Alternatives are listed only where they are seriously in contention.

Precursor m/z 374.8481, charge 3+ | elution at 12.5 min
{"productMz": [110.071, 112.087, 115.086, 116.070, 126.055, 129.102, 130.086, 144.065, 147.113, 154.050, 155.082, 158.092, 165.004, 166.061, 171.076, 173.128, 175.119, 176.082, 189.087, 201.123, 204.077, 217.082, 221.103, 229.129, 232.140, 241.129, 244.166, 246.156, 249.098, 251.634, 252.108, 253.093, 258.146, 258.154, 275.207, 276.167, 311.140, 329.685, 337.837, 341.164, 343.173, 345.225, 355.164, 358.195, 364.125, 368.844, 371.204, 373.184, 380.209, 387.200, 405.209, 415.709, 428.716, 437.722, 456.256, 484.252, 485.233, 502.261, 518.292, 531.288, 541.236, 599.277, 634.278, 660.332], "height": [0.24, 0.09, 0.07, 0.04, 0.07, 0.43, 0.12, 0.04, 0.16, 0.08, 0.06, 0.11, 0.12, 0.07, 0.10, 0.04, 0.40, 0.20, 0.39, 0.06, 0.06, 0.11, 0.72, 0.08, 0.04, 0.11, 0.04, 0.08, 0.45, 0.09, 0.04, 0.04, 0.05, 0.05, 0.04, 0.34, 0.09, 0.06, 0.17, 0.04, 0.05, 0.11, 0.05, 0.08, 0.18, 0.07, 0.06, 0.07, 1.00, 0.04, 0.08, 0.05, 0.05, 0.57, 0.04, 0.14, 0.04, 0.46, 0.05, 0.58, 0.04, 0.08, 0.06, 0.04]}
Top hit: (pyro)-QHDTRPETR
Match probability: 99%
Modifications: cyclisation to pyroglutamate on the N-terminus; Molecular formula: C45H71N17O17; Explained intensity: 64%; From protein: SH3 and multiple ankyrin repeat domains protein 3 (SHANK3, Q9BYB0); Protein's organism: Homo sapiens; Residues the ladder does not order: none
Interpreted peaks: 175.119: y(1), 276.167: y(2), 405.209: y(3), 502.261: y(4), 251.634: y(4)++, 329.685: y(5)++, 380.209: y(6)++, 437.722: y(7)++, 337.837: y(8)+++, 249.098: b(2), 364.125: b(3), 311.140: b(5)++, 158.092: y(1)-NH3, 258.154: y(2)-H2O, 387.200: y(3)-H2O, 484.252: y(4)-H2O, 485.233: y(4)-NH3, 371.204: y(6)-H2O++, 428.716: y(7)-H2O++, 221.103: a(2), 368.844: p-H2O+++, 189.087: internal-DT-CO, 217.082: internal-DT, 253.093: internal-HD, 373.184: internal-DTR, 110.071: immonium H, 112.087: immonium R-NH3

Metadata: The biological source of the sample is Homo sapiens. Sample details: clinical group: histologically normal; time: adult; material: frontal cortex; extract: basic reversed-phase peptide fractionation; method: basic reversed-phase fractionation, LTQ Orbitrap Elite; fraction: 02. Proteins were digested with trypsin. Peptide fragmentation: HCD.